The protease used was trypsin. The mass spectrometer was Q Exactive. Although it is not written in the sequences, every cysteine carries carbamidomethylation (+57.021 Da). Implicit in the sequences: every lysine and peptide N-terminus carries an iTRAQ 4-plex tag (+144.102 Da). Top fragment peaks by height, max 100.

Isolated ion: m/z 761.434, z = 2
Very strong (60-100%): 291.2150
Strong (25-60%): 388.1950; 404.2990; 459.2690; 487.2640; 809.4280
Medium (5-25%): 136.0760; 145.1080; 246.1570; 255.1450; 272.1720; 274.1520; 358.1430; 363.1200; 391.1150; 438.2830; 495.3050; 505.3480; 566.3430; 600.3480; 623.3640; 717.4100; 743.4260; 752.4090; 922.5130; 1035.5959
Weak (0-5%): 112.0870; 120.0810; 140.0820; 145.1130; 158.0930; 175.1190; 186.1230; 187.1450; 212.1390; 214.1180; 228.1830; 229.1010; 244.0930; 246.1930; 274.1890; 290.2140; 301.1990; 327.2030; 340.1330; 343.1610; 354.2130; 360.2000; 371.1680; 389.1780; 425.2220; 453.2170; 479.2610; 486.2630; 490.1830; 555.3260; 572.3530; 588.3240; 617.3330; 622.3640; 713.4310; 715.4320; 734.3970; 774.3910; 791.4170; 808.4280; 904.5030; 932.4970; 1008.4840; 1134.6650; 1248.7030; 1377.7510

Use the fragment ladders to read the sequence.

Converting the precursor at m/z 761.434 (2+) to neutral mass gives 1520.853 Da.

y ladder from the C-terminus, baseline water + proton = 19.018:
y1 291.2150: +272.1972 = K(+144.10)
y2 438.2830: +147.0680 = F
y3 495.3050: +57.0220 = G
y4 566.3430: +71.0380 = A
y5 623.3640: +57.0210 = G
y6 752.4090: +129.0450 = E
y7 809.4280: +57.0190 = G
y8 922.5130: +113.0850 = L/I
y9 1035.5959: +113.0829 = L/I
y10 1134.6650: +99.0691 = V
y11 1248.7030: +114.0380 = N
Interval from the last y ion to the full peptide (MH+): 273.16 = E with the terminal +144.10

b-ion ladder, read starting at the N-terminus, from a single proton (1.007):
b1 274.1520: +273.1447 = E with the terminal +144.10
b2 388.1950: +114.0430 = N
b3 487.2640: +99.0690 = V
b4 600.3480: +113.0840 = L/I
b5 713.4310: +113.0830 = L/I

The matched peptide is ENVLIGEGAGFK, calculated mass 1520.844 Da. Telling L from I takes more than these masses.

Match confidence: 0.90
Identified fragments:
m/z 291.2150: y1
m/z 487.2640: b3
m/z 809.4280: y7
m/z 388.1950: b2
m/z 459.2690: a3
m/z 600.3480: b4
m/z 623.3640: y5
m/z 495.3050: y3
m/z 922.5130: y8
m/z 274.1520: b1
m/z 438.2830: y2
m/z 1035.5959: y9
m/z 145.1080: whole tag
m/z 566.3430: y4
m/z 246.1570: a1
m/z 752.4090: y6
m/z 572.3530: a4
m/z 713.4310: b5
m/z 791.4170: y7-H2O
m/z 734.3970: y6-H2O
m/z 244.0930: int GEG
m/z 360.2000: a2
m/z 904.5030: y8-H2O
m/z 120.0810: imm(F)
m/z 371.1680: b2-NH3
m/z 1248.7030: y11
m/z 327.2030: int NVL
m/z 214.1180: int NV
m/z 1134.6650: y10
m/z 186.1230: int NV-CO
m/z 274.1890: y1-NH3